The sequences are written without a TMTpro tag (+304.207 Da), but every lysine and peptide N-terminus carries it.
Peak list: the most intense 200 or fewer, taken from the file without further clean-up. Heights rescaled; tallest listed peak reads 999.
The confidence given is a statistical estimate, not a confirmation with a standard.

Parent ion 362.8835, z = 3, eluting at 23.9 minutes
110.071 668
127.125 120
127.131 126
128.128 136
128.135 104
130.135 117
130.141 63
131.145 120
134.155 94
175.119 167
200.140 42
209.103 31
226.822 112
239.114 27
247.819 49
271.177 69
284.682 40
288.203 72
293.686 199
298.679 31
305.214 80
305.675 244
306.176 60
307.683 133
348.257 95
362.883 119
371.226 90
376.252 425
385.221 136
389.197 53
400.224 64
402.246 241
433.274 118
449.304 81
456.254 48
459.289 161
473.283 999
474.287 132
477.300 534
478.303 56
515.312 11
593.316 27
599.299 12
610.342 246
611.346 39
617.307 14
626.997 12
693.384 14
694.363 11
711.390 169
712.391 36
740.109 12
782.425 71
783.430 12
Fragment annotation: 110.071 Imm-H; 127.125 reporter; 127.131 reporter; 128.128 reporter; 128.135 reporter; 130.135 reporter; 130.141 reporter; 131.145 reporter; 134.155 reporter; 175.119 y1; 209.103 internal HA; 239.114 internal TH; 271.177 y2-NH3; 288.203 y2; 298.679 b3-H2O 2+; 305.214 cleaved tag; 305.675 y5 2+; 306.176 y5 2+ 13C; 307.683 b3 2+; 348.257 a1; 362.883 parent 3+; 376.252 b1; 385.221 y3-NH3; 400.224 b5 2+; 402.246 y3; 449.304 a2; 456.254 y4-NH3; 459.289 b2-H2O; 473.283 y4; 474.287 y4 13C; 477.300 b2; 478.303 b2 13C; 593.316 y5-NH3; 610.342 y5; 611.346 y5 13C; 693.384 y6-H2O; 694.363 y6-NH3; 711.390 y6; 712.391 y6 13C
Sequence: ATHANIR - secure
PTMs: only the fixed ones | Theoretical neutral mass: 1085.6266 Da | Matched intensity: 88% | Backbone bonds with an ion: 6 of 6 | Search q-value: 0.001 | Neutral mass: 1085.629 Da

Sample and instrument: Digestion of the proteins employed trypsin. Measured on Orbitrap Fusion Lumos.